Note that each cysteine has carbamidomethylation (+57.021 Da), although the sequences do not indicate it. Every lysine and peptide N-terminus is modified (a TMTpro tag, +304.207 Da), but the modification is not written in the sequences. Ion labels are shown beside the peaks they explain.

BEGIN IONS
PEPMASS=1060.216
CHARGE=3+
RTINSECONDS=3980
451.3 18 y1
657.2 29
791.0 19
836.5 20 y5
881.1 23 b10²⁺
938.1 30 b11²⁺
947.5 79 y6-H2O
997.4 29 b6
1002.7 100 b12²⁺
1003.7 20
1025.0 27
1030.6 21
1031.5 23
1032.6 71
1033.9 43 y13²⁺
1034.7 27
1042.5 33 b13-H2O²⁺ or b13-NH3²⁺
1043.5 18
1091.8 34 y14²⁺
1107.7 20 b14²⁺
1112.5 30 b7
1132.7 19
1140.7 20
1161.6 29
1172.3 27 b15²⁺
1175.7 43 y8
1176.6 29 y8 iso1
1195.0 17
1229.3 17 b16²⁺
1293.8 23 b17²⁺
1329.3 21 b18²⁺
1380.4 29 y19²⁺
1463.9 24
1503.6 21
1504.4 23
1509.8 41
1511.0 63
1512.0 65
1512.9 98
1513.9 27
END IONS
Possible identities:
1) DIFAMDDKSENEPIENEAAK, probability 0.99
Modifications: only the fixed ones
Elemental formula: C119[13C]21H223N27[15N]6O47S
Explained intensity: 48%
Bond coverage: 12 of 19
Species: Homo sapiens
Residues whose order the peaks leave open: I2-D6, K8-E10, P13-I14

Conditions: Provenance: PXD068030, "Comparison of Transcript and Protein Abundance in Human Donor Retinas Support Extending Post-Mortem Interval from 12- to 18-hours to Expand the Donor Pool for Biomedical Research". Material from Homo sapiens was analysed. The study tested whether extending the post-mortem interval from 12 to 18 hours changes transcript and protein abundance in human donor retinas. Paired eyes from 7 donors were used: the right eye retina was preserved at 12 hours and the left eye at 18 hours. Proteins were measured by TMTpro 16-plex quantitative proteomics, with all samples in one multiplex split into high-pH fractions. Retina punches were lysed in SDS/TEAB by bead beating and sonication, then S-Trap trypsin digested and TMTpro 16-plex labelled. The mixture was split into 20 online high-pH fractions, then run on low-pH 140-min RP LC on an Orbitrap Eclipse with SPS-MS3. Experimental condition: material: retina (macular punch inferior to fovea); mixed in multiplex: post-mortem interval 12 h and 18 h, 7 donors; fraction: high pH fraction 26% acetonitrile. Enzyme: trypsin. The fragmentation method was CID, and the measurements were made on Orbitrap Eclipse. Fragment m/z values are accurate only to about 0.5.